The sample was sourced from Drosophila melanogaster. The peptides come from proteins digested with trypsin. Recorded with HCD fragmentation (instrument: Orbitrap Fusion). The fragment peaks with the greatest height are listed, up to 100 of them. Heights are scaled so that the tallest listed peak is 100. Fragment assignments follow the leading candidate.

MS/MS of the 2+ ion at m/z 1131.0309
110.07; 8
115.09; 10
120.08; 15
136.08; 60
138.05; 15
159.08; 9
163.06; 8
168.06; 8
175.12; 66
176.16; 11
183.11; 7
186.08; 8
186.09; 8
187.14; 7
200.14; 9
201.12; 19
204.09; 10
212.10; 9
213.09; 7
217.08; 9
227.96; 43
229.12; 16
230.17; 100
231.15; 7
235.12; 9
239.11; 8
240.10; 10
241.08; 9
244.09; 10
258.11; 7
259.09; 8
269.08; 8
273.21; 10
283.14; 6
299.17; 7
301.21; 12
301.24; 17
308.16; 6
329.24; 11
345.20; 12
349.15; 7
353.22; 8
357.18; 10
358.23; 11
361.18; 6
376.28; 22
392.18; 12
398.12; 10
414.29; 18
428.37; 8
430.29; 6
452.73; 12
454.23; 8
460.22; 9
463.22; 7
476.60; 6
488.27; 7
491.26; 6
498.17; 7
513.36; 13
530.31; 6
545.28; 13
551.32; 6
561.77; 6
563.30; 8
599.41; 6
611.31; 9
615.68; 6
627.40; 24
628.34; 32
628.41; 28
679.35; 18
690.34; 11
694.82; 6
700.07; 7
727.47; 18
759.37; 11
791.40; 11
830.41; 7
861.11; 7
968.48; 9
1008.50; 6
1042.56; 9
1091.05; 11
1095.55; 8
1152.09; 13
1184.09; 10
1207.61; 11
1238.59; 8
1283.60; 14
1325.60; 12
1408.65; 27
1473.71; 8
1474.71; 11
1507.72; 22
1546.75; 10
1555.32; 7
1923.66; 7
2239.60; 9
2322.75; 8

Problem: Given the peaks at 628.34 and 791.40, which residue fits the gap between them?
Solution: The spacing comes out at 163.06. That corresponds to tyrosine (Y), residue mass 163.06.

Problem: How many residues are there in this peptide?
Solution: 21 residues in total.

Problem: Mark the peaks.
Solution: 175.12 y1 | 361.18 y3 | 628.34 y6 | 791.40 y7 | 1325.60 y13 | 229.12 b2 | 392.18 b3 | 463.22 b4 | 690.34 b6 | 611.31 y6-17 | 1408.65 y14-64 | 1507.72 y15-64 | 201.12 a2 | 299.17 internal-ANI | 349.15 internal-YAN | 357.18 internal-GIAD | 454.23 internal-PGIAD | 136.08 imm(Y)

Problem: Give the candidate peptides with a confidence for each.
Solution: DLYANIVM[Oxidation]SGGTTMYPGIADR
Match probability: 99%

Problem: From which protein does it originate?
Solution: Actin-87E (Act87E, P10981), residues 293 to 313; the same sequence is also encoded elsewhere (other genes: 3).

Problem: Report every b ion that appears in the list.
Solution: b2, b3, b4 and b6.

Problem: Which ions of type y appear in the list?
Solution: y1, y3, y6, y7 and y13.

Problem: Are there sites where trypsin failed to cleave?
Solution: Zero.